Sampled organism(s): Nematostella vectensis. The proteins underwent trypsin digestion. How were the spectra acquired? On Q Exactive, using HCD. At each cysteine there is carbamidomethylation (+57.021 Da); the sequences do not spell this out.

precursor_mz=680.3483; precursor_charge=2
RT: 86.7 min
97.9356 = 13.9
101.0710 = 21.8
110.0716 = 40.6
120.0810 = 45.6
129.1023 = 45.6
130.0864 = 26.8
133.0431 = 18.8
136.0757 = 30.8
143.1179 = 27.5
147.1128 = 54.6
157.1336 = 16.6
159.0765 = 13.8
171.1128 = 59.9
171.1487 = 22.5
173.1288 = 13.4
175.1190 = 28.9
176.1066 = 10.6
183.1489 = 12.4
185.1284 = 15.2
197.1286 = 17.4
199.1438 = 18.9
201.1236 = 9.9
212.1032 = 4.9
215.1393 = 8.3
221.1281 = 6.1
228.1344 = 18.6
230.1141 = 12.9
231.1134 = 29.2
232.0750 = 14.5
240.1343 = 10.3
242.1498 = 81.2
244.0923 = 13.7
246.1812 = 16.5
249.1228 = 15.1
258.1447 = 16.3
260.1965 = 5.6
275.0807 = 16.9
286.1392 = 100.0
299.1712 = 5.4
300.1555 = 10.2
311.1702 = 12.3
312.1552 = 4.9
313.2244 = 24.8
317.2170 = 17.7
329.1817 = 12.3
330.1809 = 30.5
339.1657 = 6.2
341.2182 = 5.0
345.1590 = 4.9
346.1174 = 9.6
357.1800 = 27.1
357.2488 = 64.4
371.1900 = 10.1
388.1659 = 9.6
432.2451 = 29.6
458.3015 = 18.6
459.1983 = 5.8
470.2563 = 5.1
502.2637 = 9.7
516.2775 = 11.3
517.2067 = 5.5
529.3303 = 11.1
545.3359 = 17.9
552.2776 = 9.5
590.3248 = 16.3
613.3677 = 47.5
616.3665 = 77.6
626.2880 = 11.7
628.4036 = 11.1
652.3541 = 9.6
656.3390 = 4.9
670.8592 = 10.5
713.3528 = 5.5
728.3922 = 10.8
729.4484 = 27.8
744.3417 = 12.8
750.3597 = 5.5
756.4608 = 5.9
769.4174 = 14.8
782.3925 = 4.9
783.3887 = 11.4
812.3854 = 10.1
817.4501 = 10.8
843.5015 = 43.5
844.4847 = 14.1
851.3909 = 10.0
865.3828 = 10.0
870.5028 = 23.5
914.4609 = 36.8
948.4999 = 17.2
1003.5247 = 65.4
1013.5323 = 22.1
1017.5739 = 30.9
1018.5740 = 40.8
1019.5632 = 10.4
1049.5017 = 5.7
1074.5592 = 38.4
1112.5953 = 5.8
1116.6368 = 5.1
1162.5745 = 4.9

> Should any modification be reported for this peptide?
Negative.

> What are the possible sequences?
GDLACNIALDAVK [99%]

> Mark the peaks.
129.1023: y1-H2O, 130.0864: y1-NH3, 133.0431: imm C(cam), 147.1128: y1, 246.1812: y2, 258.1447: a3, 286.1392: b3, 299.1712: internal NIA, 300.1555: internal DLA, 317.2170: y3, 329.1817: a4, 339.1657: b4-H2O, 345.1590: internal LAC, 346.1174: internal ACN, 357.1800: b4, 371.1900: internal ALDA, 388.1659: internal CNI, 432.2451: y4, 459.1983: internal LACN, 502.2637: y9(2+), 517.2067: b5, 545.3359: y5, 616.3665: y6, 729.4484: y7, 744.3417: b7, 843.5015: y8, 1003.5247: y9, 1074.5592: y10